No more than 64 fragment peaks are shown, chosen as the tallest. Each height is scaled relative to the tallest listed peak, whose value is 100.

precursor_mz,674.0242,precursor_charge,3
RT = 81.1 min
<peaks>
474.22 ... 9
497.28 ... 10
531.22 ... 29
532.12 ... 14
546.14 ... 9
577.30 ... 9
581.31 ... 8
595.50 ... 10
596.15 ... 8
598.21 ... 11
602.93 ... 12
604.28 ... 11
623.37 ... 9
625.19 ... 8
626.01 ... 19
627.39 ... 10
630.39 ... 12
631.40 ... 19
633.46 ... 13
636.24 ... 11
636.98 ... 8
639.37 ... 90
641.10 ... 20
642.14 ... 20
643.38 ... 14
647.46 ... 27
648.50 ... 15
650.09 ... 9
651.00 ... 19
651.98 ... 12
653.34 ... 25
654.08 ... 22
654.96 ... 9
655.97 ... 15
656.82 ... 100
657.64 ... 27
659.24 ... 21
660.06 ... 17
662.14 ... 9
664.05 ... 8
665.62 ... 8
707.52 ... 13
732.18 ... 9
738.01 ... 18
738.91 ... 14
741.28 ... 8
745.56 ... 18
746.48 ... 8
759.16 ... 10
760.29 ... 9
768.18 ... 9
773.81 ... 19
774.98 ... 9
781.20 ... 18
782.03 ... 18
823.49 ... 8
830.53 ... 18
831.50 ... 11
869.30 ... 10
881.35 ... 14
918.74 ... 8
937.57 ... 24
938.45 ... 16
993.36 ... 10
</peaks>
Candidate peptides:
  SSNSGLLGPTLYAEVGDVIK, probability 0.99
Modifications: none
Chemical formula: C89H146N22O31
Cleavages seen: 9 of 19
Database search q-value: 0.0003
Stretches of unproven order: S1-L6, G8-P9, T10-L11, A13-E14, D17-I19
Peak annotations: 531.22 = y(5), 937.57 = b(19)^2, 659.24 = b(7), 773.81 = b(16)^2, 830.53 = y(8), 738.01 = y(14)^2, 745.56 = b(15)^2, 630.39 = y(6), 604.28 = y(11)^2, 993.36 = y(9), 474.22 = y(4), 546.14 = b(6)

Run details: Enzyme used for proteolysis: trypsin. Peptides were fragmented with CID. Fragments were measured at unit resolution, so match them within 0.5 m/z.